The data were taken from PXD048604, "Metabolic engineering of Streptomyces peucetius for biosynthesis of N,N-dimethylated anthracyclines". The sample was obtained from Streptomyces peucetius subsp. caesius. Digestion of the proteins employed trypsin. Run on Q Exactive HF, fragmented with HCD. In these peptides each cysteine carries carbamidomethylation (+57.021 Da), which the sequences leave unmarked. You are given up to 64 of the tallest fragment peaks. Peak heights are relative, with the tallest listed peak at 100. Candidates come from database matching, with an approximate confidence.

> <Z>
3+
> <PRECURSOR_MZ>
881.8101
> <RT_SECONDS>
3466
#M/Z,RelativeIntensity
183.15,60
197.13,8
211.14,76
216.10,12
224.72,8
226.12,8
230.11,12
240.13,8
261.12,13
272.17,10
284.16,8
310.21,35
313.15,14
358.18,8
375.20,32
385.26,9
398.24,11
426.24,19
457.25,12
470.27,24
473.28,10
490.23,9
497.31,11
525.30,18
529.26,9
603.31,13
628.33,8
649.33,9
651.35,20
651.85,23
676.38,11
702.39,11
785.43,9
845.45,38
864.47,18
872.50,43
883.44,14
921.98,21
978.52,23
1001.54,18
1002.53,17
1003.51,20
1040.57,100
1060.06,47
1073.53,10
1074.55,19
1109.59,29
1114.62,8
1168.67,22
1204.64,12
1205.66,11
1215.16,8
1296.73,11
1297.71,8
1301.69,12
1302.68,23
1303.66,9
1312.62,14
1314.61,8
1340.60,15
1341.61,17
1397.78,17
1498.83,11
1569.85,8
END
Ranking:
- SGAPLVYLDSAATTQKPLQVLDAER (confident)
Formula: C116H191N31O39
Monoisotopic mass: 2642.3915 Da
Precursor error: +6.4 ppm
Backbone bonds with an ion: 18 of 24
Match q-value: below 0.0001
Matched peaks: 183.15 is internal PL-CO; 211.14 is internal PL; 216.10 is b3; 226.12 is internal GAP; 230.11 is internal TQ; 310.21 is internal PLV; 313.15 is b4; 358.18 is y3-NH3; 375.20 is y3; 398.24 is a5; 426.24 is b5; 473.28 is internal PLVY; 490.23 is y4; 497.31 is a6; 525.30 is b6; 603.31 is y5; 702.39 is y6; 785.43 is y14 2+; 864.47 is y16 2+; 921.98 is y17 2+; 978.52 is y18 2+; 1003.51 is b10; 1040.57 is y9; 1060.06 is y19 2+; 1074.55 is b11; 1109.59 is y20 2+; 1168.67 is y10; 1205.66 is y22-H2O 2+; 1296.73 is y11; 1397.78 is y12; 1498.83 is y13; 1569.85 is y14